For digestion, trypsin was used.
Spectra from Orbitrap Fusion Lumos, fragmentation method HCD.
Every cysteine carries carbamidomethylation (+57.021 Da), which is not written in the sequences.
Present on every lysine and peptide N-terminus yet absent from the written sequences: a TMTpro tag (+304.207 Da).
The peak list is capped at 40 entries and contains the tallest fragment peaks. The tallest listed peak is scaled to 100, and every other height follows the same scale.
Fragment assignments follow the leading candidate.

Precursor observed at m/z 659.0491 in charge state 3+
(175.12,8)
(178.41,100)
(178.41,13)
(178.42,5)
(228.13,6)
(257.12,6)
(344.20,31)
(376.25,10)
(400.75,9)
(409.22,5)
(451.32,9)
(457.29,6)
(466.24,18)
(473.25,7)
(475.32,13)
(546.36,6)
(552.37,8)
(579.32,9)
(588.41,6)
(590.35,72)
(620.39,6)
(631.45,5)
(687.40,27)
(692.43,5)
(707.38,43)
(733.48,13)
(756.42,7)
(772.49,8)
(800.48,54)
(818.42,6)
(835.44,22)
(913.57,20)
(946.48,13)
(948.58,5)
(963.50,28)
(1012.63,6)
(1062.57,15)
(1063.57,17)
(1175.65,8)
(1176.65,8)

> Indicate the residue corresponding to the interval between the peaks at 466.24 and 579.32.
The two peaks differ by 113.08; this matches leucine or isoleucine (L/I), residue mass 113.08.

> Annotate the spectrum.
y1 +R at 175.12; y3 +SF at 409.22; y4 +G at 466.24; y5 +L at 579.32; y7 +GA at 707.38; y8 +Q at 835.44; y9 +Q at 963.50; y10 +V at 1062.57; y11 +L at 1175.65; b1 +A at 376.25; b2 +V at 475.32; b3 +D at 590.35; b4 +P at 687.40; b5 +I at 800.48; b6 +L at 913.57; b7 +V at 1012.63; y8-NH3 at 818.42; y9-NH3 at 946.48; y9-H2O^2+ at 473.25; a5 at 772.49; internal VQ at 228.13; internal QQ at 257.12; y10 iso1 at 1063.57; y11 iso1 at 1176.65

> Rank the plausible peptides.
AVDPILVQQGALGSFR
Estimated confidence: confident, 99%

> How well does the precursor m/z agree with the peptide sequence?
Error +1.6 ppm vs. calculated m/z 659.0480.

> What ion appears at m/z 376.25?
Ion: b1. m/z: 376.25. Corresponds to the first residue (A), charge 1+.

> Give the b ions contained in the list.
b1, b2, b3, b4, b5, b6 and b7.